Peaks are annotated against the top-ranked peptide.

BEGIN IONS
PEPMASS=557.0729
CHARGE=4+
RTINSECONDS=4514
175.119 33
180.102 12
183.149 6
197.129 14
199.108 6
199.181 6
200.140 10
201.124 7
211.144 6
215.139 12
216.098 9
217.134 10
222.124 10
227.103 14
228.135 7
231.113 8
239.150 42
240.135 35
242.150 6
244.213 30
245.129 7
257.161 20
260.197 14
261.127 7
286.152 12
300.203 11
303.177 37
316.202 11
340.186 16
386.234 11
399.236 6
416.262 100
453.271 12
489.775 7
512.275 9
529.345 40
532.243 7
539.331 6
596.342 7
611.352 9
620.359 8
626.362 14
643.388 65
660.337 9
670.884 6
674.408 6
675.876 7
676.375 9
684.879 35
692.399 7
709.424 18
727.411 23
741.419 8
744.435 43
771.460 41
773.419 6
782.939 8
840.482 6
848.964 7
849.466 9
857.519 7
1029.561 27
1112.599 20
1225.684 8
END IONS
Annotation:
| m/z | ion |
|---|---|
| 416.26 | y3+ |
| 643.39 | y5+ |
| 744.44 | y6+ |
| 239.15 | b2-H2O+ |
| 529.35 | y4+ |
| 303.18 | y2+ |
| 240.14 | b2-NH3+ |
| 684.88 | b12++ |
| 175.12 | y1+ |
| 727.41 | y6-NH3+ |
| 257.16 | b2+ |
| 709.42 | b6+ |
| 340.19 | internal-PEL |
| 197.13 | internal-LT-H2O |
| 626.36 | y5-NH3+ |
| 227.10 | internal-PE |
| 286.15 | y2-NH3+ |
| 453.27 | internal-PELL |
| 215.14 | internal-LT |
| 217.13 | internal-PF-CO |
| 200.14 | internal-NI-CO |
| 849.47 | b15++ isotope |
| 611.35 | b11-H2O++ |
| 676.38 | b12-H2O++ isotope |
| 216.10 | internal-TN |
| 741.42 | b13++ |
| 620.36 | b11++ |
| 782.94 | b14-H2O++ |
| 857.52 | y7+ |
| 532.24 | internal-PFGTE |
| 675.88 | b12-H2O++ |
| 245.13 | internal-PF |
| 848.96 | b15++ |
| 596.34 | b5+ |
| 228.14 | internal-NI |
| 692.40 | b6-NH3+ |
| 199.11 | internal-PE-CO |
| 399.24 | y3-NH3+ |
| 242.15 | internal-LQ |
Best candidate: KQPELLKPFGTELTNILQR
ID confidence: confident, 99%
PTMs: none
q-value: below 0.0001
Protein match: AP-2 complex subunit alpha (EHI_153240, A0A8U0WPD3)
Measured neutral mass: 2224.262 Da

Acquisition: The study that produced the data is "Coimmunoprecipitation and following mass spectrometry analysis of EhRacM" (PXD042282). Derived from Entamoeba histolytica HM-1:IMSS. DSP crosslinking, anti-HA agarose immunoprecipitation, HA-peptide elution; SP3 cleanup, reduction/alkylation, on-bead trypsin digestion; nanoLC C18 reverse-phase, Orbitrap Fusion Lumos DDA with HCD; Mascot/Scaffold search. Conditions of this sample: strain: HM-1:IMSS; material: trophozoites; genotype: empty vector (pEhEx-HA mock); treatment: DSP crosslinking; medium: BIS medium; extract: anti-HA co-immunoprecipitation eluate. The protease used was trypsin. The peptides were measured on Orbitrap Fusion Lumos.